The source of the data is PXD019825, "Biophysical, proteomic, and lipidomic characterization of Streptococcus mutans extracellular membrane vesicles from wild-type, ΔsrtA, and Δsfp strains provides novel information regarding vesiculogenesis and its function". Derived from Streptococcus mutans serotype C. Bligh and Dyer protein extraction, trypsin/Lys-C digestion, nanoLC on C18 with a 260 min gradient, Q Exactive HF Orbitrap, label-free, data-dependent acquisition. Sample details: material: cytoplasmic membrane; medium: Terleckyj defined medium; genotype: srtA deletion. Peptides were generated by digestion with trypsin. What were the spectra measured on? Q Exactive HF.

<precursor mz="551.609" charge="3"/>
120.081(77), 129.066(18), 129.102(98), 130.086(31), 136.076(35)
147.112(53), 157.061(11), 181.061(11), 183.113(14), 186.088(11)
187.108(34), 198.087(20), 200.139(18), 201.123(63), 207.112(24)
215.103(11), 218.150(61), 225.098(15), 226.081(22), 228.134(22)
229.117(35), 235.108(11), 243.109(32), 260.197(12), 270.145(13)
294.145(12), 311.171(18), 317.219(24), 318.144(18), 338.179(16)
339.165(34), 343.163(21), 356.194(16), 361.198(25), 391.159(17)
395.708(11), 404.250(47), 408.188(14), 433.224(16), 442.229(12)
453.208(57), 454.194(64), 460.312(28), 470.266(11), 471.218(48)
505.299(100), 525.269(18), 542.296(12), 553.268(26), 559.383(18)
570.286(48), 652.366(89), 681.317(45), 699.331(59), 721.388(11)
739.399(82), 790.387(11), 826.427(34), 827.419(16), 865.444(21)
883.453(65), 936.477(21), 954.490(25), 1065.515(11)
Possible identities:
- QNLDVEAGSSFTSVAK: 0.99
Modified residues: none; Formula: C70H113N19O27; Calculated monoisotopic mass: 1651.8053 Da; Intensity explained: 83%; Backbone bonds with an ion: 14 of 15; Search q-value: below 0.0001; Protein match: Transketolase (tkt, A0AAX1K0X2); Position in protein: 518-533; Taxon: Streptococcus mutans; Precursor neutral mass: 1651.805 Da
Matched peaks: [(505.30, "y5+"), (129.10, "y1-H2O+"), (652.37, "y6+"), (739.40, "y7+"), (120.08, "immonium F"), (883.45, "y9+"), (454.19, "b4-NH3+"), (201.12, "y2-NH3+"), (218.15, "y2+"), (699.33, "b6+"), (453.21, "b4-H2O+"), (147.11, "y1+"), (570.29, "b5+"), (471.22, "b4+"), (404.25, "y4+"), (681.32, "b6-H2O+"), (229.12, "internal LD"), (826.43, "y8+"), (339.17, "b3-NH3+"), (187.11, "internal SV"), (243.11, "b2+"), (130.09, "y1-NH3+"), (361.20, "y7-H2O++"), (954.49, "y10+"), (207.11, "internal SF-CO"), (317.22, "y3+"), (228.13, "internal NL"), (226.08, "b2-NH3+"), (865.44, "y9-H2O+"), (936.48, "y10-H2O+"), (343.16, "internal NLD"), (129.07, "internal AG"), (200.14, "y2-H2O+"), (433.22, "y9-H2O++"), (338.18, "b3-H2O+"), (356.19, "b3+"), (225.10, "b2-H2O+"), (442.23, "y9++"), (542.30, "a5+"), (215.10, "internal DV"), (1065.52, "y11-H2O+"), (235.11, "internal SF"), (721.39, "y7-H2O+")]